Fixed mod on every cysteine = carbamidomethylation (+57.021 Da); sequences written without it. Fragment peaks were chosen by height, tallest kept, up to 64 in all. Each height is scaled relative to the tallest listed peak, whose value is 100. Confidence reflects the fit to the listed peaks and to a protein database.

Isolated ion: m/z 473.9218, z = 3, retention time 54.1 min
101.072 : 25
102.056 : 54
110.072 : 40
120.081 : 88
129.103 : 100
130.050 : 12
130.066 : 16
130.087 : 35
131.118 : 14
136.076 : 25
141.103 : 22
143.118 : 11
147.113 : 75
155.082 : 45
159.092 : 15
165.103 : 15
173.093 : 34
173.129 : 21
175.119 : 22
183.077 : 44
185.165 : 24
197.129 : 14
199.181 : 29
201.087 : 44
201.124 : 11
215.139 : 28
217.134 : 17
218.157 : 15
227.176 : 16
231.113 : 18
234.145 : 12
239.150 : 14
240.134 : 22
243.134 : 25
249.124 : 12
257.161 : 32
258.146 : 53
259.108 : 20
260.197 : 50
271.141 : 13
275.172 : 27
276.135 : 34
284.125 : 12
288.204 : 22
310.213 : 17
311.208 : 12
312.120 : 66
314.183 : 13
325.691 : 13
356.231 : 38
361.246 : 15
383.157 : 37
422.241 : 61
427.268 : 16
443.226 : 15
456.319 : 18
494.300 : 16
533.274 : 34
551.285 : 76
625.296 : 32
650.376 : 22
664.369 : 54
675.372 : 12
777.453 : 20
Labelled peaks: 147.113 (y1 +K) | 275.172 (y2 +Q) | 422.241 (y3 +F) | 551.285 (y4 +E) | 664.369 (y5 +L) | 777.453 (y6 +L) | 201.087 (b2 +EA) | 129.103 (y1-H2O) | 130.087 (y1-NH3) | 257.161 (y2-H2O) | 258.146 (y2-NH3) | 533.274 (y4-H2O) | 183.077 (b2-H2O) | 312.120 (b3-H2O) | 383.157 (b4-H2O) | 625.296 (b5-H2O) | 102.056 (a1) | 173.093 (a2) | 199.181 (internal LL-CO) | 215.139 (internal LE-CO) | 227.176 (internal LL) | 243.134 (internal LE) | 276.135 (internal FQ) | 314.183 (internal AK(+114.04)) | 356.231 (internal K(+114.04)L) | 427.268 (internal AK(+114.04)L) | 443.226 (internal EAK(+114.04)) | 101.072 (Imm-Q) | 120.081 (Imm-F)
Sequence: EAEAK(+114.04)LLEFQK 99%
Mods: a diglycine remnant of ubiquitin on K5
Theoretical neutral mass: 1418.7405 Da
Precursor error: +2.1 ppm
Share of listed intensity explained: 65%
Bonds covered: 7 of 10
Protein match: Spatacsin (SPG11, Q96JI7)
Protein positions: 1567-1577

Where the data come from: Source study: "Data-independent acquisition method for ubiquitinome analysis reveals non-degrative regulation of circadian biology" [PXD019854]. Biological source: Homo sapiens. Experimental condition: strain: U2OS; material: cells; treatment: MG132 (proteasome inhibitor); dose: 10 µM; time: 4 h; medium: DMEM with 10% fetal bovine serum; extract: diGly (K-ε-GG) antibody enrichment; fraction: pool P2. The peptides come from proteins digested with trypsin. MS2 spectra: HCD, acquired on Q Exactive.